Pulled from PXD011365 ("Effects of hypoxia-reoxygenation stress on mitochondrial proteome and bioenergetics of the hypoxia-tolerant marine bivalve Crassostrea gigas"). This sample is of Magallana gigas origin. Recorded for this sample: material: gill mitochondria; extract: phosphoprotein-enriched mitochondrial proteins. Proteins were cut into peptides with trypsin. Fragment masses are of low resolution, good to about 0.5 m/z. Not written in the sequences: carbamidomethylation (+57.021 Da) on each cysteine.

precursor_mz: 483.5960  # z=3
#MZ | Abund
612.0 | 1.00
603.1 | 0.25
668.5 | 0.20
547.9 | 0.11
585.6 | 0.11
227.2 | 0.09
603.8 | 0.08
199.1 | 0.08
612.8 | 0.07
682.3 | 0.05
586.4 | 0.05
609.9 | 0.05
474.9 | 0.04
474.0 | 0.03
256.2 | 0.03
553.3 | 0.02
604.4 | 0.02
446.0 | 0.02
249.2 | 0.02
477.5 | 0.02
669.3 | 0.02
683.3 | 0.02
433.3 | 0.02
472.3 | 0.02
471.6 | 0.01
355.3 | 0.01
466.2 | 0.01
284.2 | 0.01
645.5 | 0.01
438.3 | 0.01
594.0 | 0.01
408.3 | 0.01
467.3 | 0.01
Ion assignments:
547.9  y9++
612.0  y10++ +Q
668.5  y11++ +L
446.0  y11+++
227.2  b2 +IL
603.1  y10-H2O++
199.1  a2
Best match: ILQDKEGNIQYK (90%)
Modifications: none; Chemical formula: C64H105N17O21; Theoretical neutral mass: 1447.7671 Da; Bonds covered: 3 of 11; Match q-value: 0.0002; Precursor neutral mass: 1447.766 Da; Order taken from the database: D4-K12